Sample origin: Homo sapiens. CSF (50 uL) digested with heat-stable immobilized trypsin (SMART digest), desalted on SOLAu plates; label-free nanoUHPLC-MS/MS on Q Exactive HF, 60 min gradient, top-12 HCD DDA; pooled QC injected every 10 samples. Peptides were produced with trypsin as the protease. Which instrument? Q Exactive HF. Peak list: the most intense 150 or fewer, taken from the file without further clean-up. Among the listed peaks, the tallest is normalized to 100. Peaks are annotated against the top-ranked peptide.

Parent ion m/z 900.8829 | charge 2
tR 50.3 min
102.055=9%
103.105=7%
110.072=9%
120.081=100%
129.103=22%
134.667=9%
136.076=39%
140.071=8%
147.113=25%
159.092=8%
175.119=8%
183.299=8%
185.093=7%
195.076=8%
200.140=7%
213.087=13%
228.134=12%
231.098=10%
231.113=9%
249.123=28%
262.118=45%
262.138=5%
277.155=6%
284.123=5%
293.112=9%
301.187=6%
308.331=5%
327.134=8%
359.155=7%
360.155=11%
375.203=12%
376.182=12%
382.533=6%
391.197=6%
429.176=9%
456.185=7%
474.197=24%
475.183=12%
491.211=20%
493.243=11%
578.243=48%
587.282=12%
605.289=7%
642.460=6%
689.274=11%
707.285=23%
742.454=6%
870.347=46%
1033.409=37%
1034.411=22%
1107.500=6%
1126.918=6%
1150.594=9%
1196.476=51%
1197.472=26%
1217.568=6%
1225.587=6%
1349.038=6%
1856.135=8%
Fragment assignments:
mz,ion
147.11,y1+
262.14,y2+
376.18,y3+
491.21,y4+
578.24,y5+
707.29,y6+
870.35,y7+
1033.41,y8+
1196.48,y9+
231.10,b2+
605.29,b5+
129.10,y1-H2O+
359.16,y3-NH3+
689.27,y6-H2O+
213.09,b2-H2O+
360.16,b3-H2O+
474.20,b4-H2O+
475.18,b4-NH3+
587.28,b5-H2O+
102.06,a1+
200.14,int(NL-CO)
228.13,int(NL)
231.11,int(TF-H2O)
249.12,int(TF)
262.12,int(FN)
277.16,int(LY)
293.11,int(YE)
327.13,int(YY)
375.20,int(FNL)
391.20,int(NLY)
120.08,imm F
136.08,imm Y
1034.41,y8+ M+1
1197.47,y9+ M+1
Sequence: ETFNLYYYESDNDK
Reliability: 0.99
PTMs: none
Mass error: -0.8 ppm
Intensity explained: 80%
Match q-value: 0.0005
Observed mass: 1799.751 Da
Residues the ladder does not order: E1-T2, F3-L5